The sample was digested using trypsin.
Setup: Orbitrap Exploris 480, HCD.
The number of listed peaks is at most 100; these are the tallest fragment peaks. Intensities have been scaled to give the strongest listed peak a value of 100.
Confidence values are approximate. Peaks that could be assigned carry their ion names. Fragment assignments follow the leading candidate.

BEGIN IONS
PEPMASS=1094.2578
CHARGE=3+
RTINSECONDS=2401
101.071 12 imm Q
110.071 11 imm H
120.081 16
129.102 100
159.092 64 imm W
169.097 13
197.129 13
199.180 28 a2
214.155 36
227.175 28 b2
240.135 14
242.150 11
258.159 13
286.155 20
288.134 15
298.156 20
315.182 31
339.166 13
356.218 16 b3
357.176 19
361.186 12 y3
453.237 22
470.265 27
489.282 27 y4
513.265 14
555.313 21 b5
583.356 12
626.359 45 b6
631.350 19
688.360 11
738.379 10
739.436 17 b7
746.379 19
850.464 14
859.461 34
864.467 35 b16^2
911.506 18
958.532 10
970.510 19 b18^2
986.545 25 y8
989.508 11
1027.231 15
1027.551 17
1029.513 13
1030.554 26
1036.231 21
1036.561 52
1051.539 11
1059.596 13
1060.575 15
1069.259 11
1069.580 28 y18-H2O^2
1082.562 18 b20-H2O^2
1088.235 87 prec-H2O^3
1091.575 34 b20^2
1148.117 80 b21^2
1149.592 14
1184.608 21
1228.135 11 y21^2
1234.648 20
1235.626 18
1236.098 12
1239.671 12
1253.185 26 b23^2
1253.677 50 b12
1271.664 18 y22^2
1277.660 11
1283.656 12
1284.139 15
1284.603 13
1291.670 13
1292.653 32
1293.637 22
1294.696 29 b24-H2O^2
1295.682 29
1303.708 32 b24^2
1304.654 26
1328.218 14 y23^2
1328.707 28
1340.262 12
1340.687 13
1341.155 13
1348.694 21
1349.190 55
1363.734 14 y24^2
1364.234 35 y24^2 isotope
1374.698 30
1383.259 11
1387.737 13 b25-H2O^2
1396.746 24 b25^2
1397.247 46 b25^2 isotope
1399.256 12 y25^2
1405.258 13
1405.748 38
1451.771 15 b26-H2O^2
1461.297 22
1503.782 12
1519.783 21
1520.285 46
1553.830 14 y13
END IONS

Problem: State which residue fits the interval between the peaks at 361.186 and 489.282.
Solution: The spacing of 128.096 matches lysine (K), whose residue mass is 128.095.

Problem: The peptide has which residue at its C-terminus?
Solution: Glycine (G)

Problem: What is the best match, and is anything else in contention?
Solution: LLEQAALSCPVKHSLHPDIEIPITWKWVG (prob. 99%)

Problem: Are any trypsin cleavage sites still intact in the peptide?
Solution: The sequence shows 2: after K12 and K26.

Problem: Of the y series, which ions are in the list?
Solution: y3, y4, y8, y13, y21, y22, y23, y24 and y25.

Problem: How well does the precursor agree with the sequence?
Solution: The error is +1.1 ppm relative to the theoretical m/z of 1094.2566.